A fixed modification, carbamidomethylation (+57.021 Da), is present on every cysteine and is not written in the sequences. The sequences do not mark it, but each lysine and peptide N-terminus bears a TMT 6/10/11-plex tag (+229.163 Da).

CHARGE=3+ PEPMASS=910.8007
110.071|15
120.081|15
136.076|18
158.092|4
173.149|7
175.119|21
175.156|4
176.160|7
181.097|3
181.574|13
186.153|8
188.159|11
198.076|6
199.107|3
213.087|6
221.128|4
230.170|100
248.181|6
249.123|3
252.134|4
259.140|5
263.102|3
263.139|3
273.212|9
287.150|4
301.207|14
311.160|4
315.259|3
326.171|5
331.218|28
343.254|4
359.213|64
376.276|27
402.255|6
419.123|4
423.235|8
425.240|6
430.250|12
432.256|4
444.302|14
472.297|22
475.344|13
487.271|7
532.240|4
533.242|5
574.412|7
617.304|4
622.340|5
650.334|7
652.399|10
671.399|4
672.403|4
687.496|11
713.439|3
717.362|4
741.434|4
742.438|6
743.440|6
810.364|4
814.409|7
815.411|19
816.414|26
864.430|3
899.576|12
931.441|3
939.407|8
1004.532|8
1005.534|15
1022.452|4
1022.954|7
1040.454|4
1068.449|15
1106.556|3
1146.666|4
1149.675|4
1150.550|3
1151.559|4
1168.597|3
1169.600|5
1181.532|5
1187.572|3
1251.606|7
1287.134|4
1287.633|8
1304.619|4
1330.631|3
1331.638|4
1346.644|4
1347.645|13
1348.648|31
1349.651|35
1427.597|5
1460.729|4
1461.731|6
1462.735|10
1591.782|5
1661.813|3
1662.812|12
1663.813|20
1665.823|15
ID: AEGYCEELMDTFRPDIVVK
ID confidence: 0.99
Other candidates: none found
Modified residues: only the fixed ones | Elemental formula: C115[13C]8H194N26[15N]2O37S2 | Mass error: -0.3 ppm | Share of listed intensity explained: 35% | Protein: F-box only protein 6 (Fbxo6, Q9QZN4) | Protein positions: 141-159 | Taxon: Mus musculus | Precursor neutral mass: 2729.380 Da | Order not fixed by the main ion series: M9-D10, T11-R13, P14-D15
Fragment matches:
F immonium 120.081
Y immonium 136.076
cleaved tag 230.170
a1 273.212
b1 301.207
internal-PDI 326.171
y1 376.276
a2 402.255
internal-CEE 419.123
internal-PDIV 425.240
b2 430.250
y2 475.344
b3 487.271
y3 574.412
a4 622.340
b4 650.334
y9^2 652.399
y4 687.496
b5 810.364
y6 899.576
b6 939.407
b15^2 1022.452
b15^2 isotope 1022.954
a7 1040.454
b7 1068.449
b8 1181.532
b10 1427.597

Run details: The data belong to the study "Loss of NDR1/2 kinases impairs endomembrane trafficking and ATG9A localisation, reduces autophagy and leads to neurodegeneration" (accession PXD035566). Origin (species): Mus musculus. Conditions of this sample: strain: C57BL/6J background; material: hippocampus; time: postnatal day 20; extract: total proteome (phospho-enrichment flow-through), high-pH reversed-phase fraction; tmt mix: 5 control and 5 Ndr1/2 double knockout hippocampi; fraction: high-pH fraction 4. Peptides were generated by digestion with trypsin. Acquisition: HCD on Orbitrap Eclipse.